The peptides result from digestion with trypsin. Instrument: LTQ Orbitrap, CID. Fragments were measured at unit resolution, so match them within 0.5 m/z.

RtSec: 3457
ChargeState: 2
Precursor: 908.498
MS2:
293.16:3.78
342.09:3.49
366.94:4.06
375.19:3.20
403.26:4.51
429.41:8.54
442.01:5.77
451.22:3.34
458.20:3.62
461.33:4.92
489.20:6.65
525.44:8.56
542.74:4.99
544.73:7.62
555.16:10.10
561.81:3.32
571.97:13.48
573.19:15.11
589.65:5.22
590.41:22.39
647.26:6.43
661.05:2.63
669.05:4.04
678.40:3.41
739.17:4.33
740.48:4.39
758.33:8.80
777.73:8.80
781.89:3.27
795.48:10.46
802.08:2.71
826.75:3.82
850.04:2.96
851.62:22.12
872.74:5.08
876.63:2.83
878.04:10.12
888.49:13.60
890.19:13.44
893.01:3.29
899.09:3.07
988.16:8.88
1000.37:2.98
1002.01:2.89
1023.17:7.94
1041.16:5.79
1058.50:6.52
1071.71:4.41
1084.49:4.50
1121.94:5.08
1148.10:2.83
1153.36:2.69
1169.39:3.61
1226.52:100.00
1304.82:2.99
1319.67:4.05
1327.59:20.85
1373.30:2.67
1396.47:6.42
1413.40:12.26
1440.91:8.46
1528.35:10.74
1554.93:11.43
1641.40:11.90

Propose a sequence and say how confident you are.
NFNLTPAGIIQMLDLR (99%)

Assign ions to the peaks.
y3: 403.26
a4: 461.33
b4: 489.20
b5-H2O: 571.97
b5-NH3: 573.19
b5: 590.41
y5: 647.26
b7-H2O: 740.48
b7: 758.33
y14(2+): 777.73
y15(2+): 851.62
y7: 888.49
y9: 1058.50
b11: 1169.39
y11: 1226.52
y12: 1327.59
b13: 1413.40
y13: 1440.91
y14: 1554.93

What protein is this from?
S-adenosylmethionine synthase (metK, A0A2T5IKM0), residues 344 to 359.

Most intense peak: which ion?
The ion y11 accounts for m/z 1226.52: the last 11 residues (PAGIIQMLDLR), charge 1+.